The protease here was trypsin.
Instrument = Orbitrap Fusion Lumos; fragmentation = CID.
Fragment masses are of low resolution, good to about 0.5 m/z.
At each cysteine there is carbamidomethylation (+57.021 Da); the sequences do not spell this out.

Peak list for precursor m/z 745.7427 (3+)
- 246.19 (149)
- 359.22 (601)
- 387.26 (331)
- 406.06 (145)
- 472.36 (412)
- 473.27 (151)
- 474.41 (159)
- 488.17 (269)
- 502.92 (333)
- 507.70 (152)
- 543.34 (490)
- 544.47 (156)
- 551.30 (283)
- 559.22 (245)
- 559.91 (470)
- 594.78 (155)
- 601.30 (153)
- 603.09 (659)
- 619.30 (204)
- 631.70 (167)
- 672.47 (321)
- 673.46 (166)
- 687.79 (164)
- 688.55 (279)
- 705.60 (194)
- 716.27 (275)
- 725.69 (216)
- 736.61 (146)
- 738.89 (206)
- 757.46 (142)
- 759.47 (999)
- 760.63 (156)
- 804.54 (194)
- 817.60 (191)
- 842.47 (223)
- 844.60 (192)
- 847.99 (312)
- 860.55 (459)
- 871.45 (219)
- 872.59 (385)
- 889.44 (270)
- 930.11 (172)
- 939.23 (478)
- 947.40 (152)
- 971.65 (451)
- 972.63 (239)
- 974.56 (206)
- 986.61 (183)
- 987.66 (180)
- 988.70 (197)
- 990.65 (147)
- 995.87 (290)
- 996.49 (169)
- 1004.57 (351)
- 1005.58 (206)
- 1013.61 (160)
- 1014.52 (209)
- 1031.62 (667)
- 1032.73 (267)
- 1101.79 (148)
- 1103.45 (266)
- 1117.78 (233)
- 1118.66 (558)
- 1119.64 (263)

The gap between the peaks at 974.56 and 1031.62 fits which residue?
Between the peaks lies a gap of 57.06, matching glycine (G), for which the residue mass is 57.02.

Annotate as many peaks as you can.
- y2 +AR, 246.19
- y3 +L, 359.22
- y4 +L, 472.36
- y5 +A, 543.34
- y6 +E, 672.47
- y7 +S, 759.47
- y8 +T, 860.55
- y9 +N, 974.56
- y10 +G, 1031.62
- y11 +S, 1118.66
- y11(2+), 559.91
- b9(2+), 474.41
- b10 +G, 1004.57
- b10(2+), 502.92
- b11 +L, 1117.78
- b12(2+) +S, 603.09
- b14(2+) +GN, 688.55
- b15(2+) +T, 738.89
- b19(2+), 939.23
- y8-18, 842.47
- y10-18, 1013.61
- y10-17, 1014.52
- b19-18(2+), 930.11
- b10-18 or b20-18(2+), 986.61
- y4+i, 473.27
- y5+i, 544.47
- y6+i, 673.46
- y7+i, 760.63
- b10+i, 1005.58
- y10+i, 1032.73
- y11+i, 1119.64

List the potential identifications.
- ILVGHGQLEGLSGNTSEALLAR | near certain

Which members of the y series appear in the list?
y2, y3, y4, y5, y6, y7, y8, y9, y10 and y11.

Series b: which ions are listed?
b9, b10, b11, b12, b14, b15 and b19.

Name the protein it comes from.
Nuclease SbcCD subunit D (H641_02803, U1GLA4), residues 158 to 179.